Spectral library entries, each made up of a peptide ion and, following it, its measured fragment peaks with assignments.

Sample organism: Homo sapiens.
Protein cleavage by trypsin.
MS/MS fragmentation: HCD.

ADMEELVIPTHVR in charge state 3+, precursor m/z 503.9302
#1 (101.071 3%)
#2 (102.055 5%) "imm E"
#3 (104.053 24%) "imm M"
#4 (110.071 4%) "imm H"
#5 (115.086 3%)
#6 (117.055 6%)
#7 (120.081 13%)
#8 (129.102 6%)
#9 (130.086 3%)
#10 (133.043 2%)
#11 (133.086 5%)
#12 (136.076 6%)
#13 (141.066 16%)
#14 (143.118 6%)
#15 (147.112 6%)
#16 (159.076 13%) "a2"
#17 (169.133 2%)
#18 (171.076 3%)
#19 (171.113 4%) "internal PT-CO"
#20 (173.128 6%)
#21 (175.119 16%) "y1"
#22 (177.112 2%)
#23 (183.112 2%)
#24 (185.165 9%) "internal LV-CO"
#25 (187.071 14%) "b2"
#26 (197.128 3%)
#27 (199.108 2%) "internal PT"
#28 (199.180 27%)
#29 (201.123 4%)
#30 (213.159 10%) "internal LV"
#31 (215.139 8%) "internal EL-CO"
#32 (217.136 3%)
#33 (218.149 2%)
#34 (219.079 5%) "internal DM-CO"
#35 (224.103 4%)
#36 (225.123 2%) "internal EL-H2O"
#37 (227.175 19%)
#38 (231.097 2%) "internal EE-CO"
#39 (233.095 6%) "internal ME-CO"
#40 (241.081 3%) "internal EE-H2O"
#41 (243.133 12%) "internal EL"
#42 (244.165 3%)
#43 (246.127 2%)
#44 (247.074 3%) "internal DM"
#45 (259.092 9%) "internal EE"
#46 (261.090 12%) "internal ME"
#47 (272.171 2%)
#48 (274.187 9%) "y2"
#49 (279.133 6%)
#50 (300.101 3%) "b3-H2O"
#51 (305.177 31%) "y5²⁺"
#52 (318.112 3%) "b3"
#53 (324.190 2%) "internal ELV-H2O"
#54 (324.679 2%)
#55 (325.183 5%)
#56 (342.202 9%) "internal ELV"
#57 (354.166 6%) "internal EEL-H2O"
#58 (356.219 2%)
#59 (361.219 2%)
#60 (361.718 7%) "y6²⁺"
#61 (372.176 9%) "internal EEL"
#62 (376.116 3%) "internal DME"
#63 (390.132 10%) "internal MEE"
#64 (404.233 3%)
#65 (411.247 6%) "y3"
#66 (425.241 2%)
#67 (453.231 4%)
#68 (471.248 4%) "internal EELV"
#69 (475.230 2%)
#70 (490.262 5%)
#71 (494.761 3%)
#72 (495.258 4%)
#73 (512.293 7%) "y4"
#74 (551.305 2%)
#75 (576.197 2%) "b5"
#76 (587.831 2%) "y10-H2O²⁺"
#77 (588.335 2%) "y10-H2O²⁺ 13C"
#78 (589.328 4%)
#79 (591.336 4%) "y5-H2O"
#80 (592.326 5%) "y5-NH3"
#81 (593.310 2%)
#82 (602.285 2%)
#83 (609.346 100%) "y5"
#84 (618.242 2%)
#85 (632.331 2%)
#86 (647.352 5%)
#87 (648.354 15%)
#88 (649.357 23%)
#89 (689.271 4%)
#90 (722.431 30%) "y6"
#91 (760.382 3%)
#92 (761.391 4%)
#93 (777.396 3%)
#94 (778.397 11%)
#95 (779.399 15%)
#96 (821.499 15%) "y7"
#97 (892.483 4%)
#98 (894.456 2%)
#99 (934.587 5%) "y8"
#100 (1063.628 3%) "y9"
Reliability: 99%